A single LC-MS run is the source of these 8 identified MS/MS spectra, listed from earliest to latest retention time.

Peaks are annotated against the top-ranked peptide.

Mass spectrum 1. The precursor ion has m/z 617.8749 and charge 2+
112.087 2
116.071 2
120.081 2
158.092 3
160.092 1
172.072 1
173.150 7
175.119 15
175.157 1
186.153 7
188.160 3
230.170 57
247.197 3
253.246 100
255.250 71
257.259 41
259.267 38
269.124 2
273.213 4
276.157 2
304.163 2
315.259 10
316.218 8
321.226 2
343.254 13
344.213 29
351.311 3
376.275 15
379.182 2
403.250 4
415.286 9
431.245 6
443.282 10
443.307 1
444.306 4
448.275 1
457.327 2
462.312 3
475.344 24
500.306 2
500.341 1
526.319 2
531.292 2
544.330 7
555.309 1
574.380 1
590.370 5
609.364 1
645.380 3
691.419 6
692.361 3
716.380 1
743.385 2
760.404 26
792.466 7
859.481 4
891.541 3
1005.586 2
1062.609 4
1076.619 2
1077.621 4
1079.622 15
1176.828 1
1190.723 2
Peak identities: 230.170: whole tag, 344.213: b1, 760.404: b5, 475.344: y2, 376.275: y1, 443.282: b2, 415.286: a2, 316.218: a1, 792.466: y5, 544.330: b3, 691.419: y4, 590.370: y3, 891.541: y6, 645.380: b4, 526.319: b3-H2O, 743.385: b5-NH3, 609.364: prec-NH3++
Peptide matches:
1) [+229.1629]-NVTTDVK[+229.1629]	almost certain
Bond coverage: 6 of 6 | Source protein: Mitochondrial porin (KIW84_011940, A0A9D5BGC6) | Location: 64-70 | Measured neutral mass: 1233.735 Da

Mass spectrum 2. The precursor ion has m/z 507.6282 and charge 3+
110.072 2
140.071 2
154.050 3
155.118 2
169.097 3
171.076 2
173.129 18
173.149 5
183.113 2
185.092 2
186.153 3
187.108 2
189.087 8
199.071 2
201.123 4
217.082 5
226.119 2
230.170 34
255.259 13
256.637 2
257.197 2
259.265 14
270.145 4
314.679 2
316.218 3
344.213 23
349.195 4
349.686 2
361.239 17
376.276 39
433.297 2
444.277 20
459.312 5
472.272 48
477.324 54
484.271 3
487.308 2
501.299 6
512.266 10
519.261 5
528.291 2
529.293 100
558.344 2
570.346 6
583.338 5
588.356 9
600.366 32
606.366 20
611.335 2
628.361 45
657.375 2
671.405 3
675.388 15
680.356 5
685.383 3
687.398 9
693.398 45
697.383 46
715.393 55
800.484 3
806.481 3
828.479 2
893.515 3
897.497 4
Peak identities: 529.293: b3, 715.393: b5, 477.324: y2, 472.272: b2, 697.383: b5-H2O, 693.398: y4, 628.361: b4, 376.276: y1, 230.170: whole tag, 600.366: a4, 344.213: b1, 444.277: a2, 606.366: y3, 173.129: int. SI-CO, 675.388: y4-H2O, 512.266: b3-NH3, 687.398: a5, 588.356: y3-H2O, 189.087: int. SE-CO, 501.299: a3, 459.312: y2-H2O, 217.082: int. SE, 201.123: int. SI, 897.497: b7-H2O, 316.218: a1, 893.515: y6, 806.481: y5, 169.097: int. VS-H2O, 800.484: a6, 611.335: b4-NH3, 183.113: int. SI-H2O, 828.479: b6, 199.071: int. SE-H2O, 187.108: int. VS
Peptide matches:
1) [+229.1629]-NQGVSISETK[+229.1629]	almost certain
Bond coverage: 9 of 9 | Source protein: SMP domain-containing protein (KIW84_061670, A0A9D4W6B4) | Location: 89-98 | Measured neutral mass: 1519.863 Da

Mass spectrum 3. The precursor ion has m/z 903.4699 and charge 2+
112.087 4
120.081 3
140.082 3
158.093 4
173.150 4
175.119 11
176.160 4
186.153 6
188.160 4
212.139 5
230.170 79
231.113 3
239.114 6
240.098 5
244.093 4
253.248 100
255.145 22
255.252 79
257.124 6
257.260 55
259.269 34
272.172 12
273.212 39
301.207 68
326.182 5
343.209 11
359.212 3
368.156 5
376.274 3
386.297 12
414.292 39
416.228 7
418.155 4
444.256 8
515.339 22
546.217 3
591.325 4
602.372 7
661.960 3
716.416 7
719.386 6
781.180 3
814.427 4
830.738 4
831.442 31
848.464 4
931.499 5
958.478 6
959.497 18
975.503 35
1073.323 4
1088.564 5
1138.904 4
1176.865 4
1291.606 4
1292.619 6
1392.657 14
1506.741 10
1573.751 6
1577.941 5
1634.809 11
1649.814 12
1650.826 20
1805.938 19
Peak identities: 230.170: whole tag, 301.207: b1, 414.292: b2, 273.212: a1, 975.503: y8, 831.442: b6, 515.339: b3, 255.145: y2-NH3, 1805.938: prec, 959.497: b7, 1392.657: y12, 272.172: y2, 386.297: a2, 343.209: y3, 175.119: y1, 444.256: y4, 716.416: b5, 602.372: b4, 1292.619: y11 isotope, 958.478: y8-NH3, 257.124: int. QQ, 719.386: y6, 326.182: y3-NH3, 931.499: a7, 1291.606: y11, 158.093: y1-NH3, 244.093: int. DQ, 112.087: imm. R-NH3, 418.155: int. TSND, 591.325: y5, 120.081: imm. F
Peptide matches:
1) [+229.1629]-AITSNDQQQFTAPR	almost certain
Bond coverage: 13 of 13 | Measured neutral mass: 1804.925 Da

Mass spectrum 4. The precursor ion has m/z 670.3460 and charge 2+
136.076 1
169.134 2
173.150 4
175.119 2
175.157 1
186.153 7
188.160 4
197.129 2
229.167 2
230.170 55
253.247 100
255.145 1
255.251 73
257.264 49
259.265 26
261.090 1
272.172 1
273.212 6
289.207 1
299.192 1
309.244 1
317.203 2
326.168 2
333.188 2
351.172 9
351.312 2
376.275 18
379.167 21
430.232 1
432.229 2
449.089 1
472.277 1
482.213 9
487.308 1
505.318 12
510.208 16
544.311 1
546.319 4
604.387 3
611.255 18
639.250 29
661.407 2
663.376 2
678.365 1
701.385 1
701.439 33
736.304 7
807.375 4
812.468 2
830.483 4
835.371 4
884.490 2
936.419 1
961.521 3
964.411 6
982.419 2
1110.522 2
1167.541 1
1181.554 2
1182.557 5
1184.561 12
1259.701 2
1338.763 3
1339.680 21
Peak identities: 230.170: whole tag, 701.439: y4, 639.250: b3, 1339.680: prec, 379.167: b1, 376.275: y1, 611.255: a3, 510.208: b2, 505.318: y2, 482.213: a2, 351.172: a1, 736.304: b4, 964.411: b6, 835.371: b5, 807.375: a5, 830.483: y5, 604.387: y3, 961.521: y6, 326.168: int. EPV, 812.468: y5-H2O, 936.419: a6, 487.308: y2-H2O
Peptide matches:
1) [+229.1629]-C[+45.9877]MEPVEK[+229.1629]	highly likely
Measured neutral mass: 1338.677 Da

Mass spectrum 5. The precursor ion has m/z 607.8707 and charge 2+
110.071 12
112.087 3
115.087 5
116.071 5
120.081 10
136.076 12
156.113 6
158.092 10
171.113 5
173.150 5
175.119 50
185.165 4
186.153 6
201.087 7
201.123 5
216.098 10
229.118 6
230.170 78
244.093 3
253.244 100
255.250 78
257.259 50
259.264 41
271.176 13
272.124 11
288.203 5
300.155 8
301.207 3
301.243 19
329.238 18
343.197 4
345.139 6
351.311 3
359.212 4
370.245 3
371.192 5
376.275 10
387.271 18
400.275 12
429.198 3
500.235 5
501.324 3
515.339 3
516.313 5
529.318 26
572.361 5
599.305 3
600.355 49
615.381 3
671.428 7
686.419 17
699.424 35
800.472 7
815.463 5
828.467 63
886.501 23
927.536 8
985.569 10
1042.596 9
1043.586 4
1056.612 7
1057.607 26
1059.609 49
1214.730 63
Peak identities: 230.170: whole tag, 828.467: b6, 1214.730: prec, 175.119: y1, 600.355: b4, 699.424: b5, 529.318: b3, 886.501: y8, 301.243: a1, 387.271: y3, 329.238: b1, 686.419: y6, 271.176: y2-NH3, 400.275: b2, 272.124: int. AEA, 158.092: y1-NH3, 300.155: int. EAV, 927.536: b7, 800.472: a6, 671.428: a5, 516.313: y4, 815.463: y7, 288.203: y2, 572.361: a4, 371.192: int. AEAV, 429.198: int. EAVE, 501.324: a3, 370.245: y3-NH3, 112.087: imm. R-NH3, 615.381: y5
Peptide matches:
1) [+229.1629]-VAEAVEVLR	almost certain
Bond coverage: 8 of 8 | Source protein: Polyadenylate-binding protein (KIW84_051447, A0A9D4WMI5) | Location: 589-597 | Measured neutral mass: 1213.727 Da

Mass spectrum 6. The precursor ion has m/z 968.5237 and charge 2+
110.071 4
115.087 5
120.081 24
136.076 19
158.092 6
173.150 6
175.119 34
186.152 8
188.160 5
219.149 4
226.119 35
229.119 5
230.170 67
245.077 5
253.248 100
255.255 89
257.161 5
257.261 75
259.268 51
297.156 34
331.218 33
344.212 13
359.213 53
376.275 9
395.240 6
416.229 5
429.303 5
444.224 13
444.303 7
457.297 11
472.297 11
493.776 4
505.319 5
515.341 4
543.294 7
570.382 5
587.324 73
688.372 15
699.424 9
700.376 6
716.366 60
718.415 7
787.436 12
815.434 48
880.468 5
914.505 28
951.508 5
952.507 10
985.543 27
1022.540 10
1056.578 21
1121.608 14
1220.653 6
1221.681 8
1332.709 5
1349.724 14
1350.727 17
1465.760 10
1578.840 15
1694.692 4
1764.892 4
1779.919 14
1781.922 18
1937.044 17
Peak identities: 587.324: b3, 230.170: whole tag, 716.366: b4, 359.213: b1, 815.434: b5, 226.119: int. PQ, 175.119: y1, 297.156: int. PQA, 331.218: a1, 914.505: b6, 985.543: b7, 120.081: imm. F, 1056.578: b8, 136.076: imm. Y, 1350.727: y12 isotope, 688.372: a4, 1349.724: y12, 1121.608: y10, 444.224: int. PQAF, 787.436: a5, 472.297: b2, 1022.540: y9, 543.294: int. PQAFV, 444.303: a2, 158.092: y1-NH3, 700.376: y6-NH3, 229.119: int. LD, 257.161: y2-NH3, 951.508: y8, 880.468: y7, 245.077: int. DE
Peptide matches:
1) [+229.1629]-ELDEVVAAYPQAFVR	almost certain
Bond coverage: 9 of 14 | Measured neutral mass: 1935.033 Da

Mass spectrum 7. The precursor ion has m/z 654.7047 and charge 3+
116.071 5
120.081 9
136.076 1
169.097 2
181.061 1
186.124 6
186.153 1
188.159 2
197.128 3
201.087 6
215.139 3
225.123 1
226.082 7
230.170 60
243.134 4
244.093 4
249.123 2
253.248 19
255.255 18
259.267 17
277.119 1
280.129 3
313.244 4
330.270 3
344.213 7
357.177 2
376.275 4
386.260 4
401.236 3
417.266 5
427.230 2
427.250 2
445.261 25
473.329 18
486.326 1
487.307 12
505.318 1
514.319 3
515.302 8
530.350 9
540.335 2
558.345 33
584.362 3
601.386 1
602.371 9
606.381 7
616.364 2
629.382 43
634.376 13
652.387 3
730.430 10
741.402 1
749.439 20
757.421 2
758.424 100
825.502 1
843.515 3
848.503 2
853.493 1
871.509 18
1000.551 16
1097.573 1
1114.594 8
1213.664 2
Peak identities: 758.424: b5, 230.170: whole tag, 629.382: b4, 558.345: b3, 445.261: b2, 749.439: y4, 473.329: y2, 871.509: b6, 1000.551: b7, 634.376: int. FEK[+229.1629], 487.307: int. EK[+229.1629], 730.430: a5, 530.350: a3, 602.371: y3, 120.081: imm. F, 1114.594: b8, 344.213: b1, 226.082: int. EN-H2O, 201.087: int. AE, 417.266: a2, 116.071: y1, 243.134: int. EI, 244.093: int. EN, 215.139: int. TI, 584.362: y3-H2O, 197.128: int. TI-H2O, 843.515: a6, 540.335: b3-H2O, 427.250: b2-H2O, 848.503: y5, 1213.664: b9, 249.123: int. FE-CO, 357.177: int. IEN, 616.364: int. FEK[+229.1629]-H2O, 601.386: a4, 741.402: b5-NH3, 225.123: int. EI-H2O, 277.119: int. FE, 853.493: b6-H2O, 1097.573: b8-NH3
Peptide matches:
1) [+229.1629]-NTIAEIENVFEK[+229.1629]P	almost certain
Bond coverage: 12 of 12 | Source protein: Tubulin-specific chaperone A (KIW84_020286, A0A9D4Y4N1) | Location: 191-203 | Measured neutral mass: 1961.092 Da

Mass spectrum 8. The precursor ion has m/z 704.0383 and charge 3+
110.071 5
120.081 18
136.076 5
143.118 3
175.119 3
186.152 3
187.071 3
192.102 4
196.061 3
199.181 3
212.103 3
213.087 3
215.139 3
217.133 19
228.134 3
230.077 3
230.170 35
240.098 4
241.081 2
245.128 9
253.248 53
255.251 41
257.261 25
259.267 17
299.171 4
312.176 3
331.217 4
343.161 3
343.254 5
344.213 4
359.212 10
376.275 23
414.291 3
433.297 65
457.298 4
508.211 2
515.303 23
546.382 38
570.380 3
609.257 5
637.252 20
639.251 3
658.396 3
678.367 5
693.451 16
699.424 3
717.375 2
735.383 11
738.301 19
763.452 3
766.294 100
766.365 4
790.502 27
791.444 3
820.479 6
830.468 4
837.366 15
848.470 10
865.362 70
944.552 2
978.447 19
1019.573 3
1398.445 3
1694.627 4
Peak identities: 766.294: b4, 865.362: b5, 433.297: y2, 546.382: y3, 230.170: whole tag, 790.502: y5, 376.275: y1, 637.252: b3, 217.133: int. PF-CO, 738.301: a4, 978.447: b6, 120.081: imm. F, 693.451: y4, 837.366: a5, 359.212: b1, 245.128: int. PF, 609.257: a3, 331.217: a1, 228.134: int. LN, 1019.573: y7, 230.077: int. ND, 213.087: int. DP, 343.161: int. LND, 508.211: b2
Peptide matches:
1) [+229.1629]-EC[+45.9877]EEVILNDPFLGK[+229.1629]	highly likely
Measured neutral mass: 2109.093 Da

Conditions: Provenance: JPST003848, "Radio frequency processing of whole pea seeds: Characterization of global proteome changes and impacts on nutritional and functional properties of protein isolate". The sample was sourced from Lathyrus oleraceus subsp. oleraceus. Conditions of this sample: material: seed protein isolate. The peptides result from digestion with trypsin. Measurements were performed with Q Exactive as the instrument.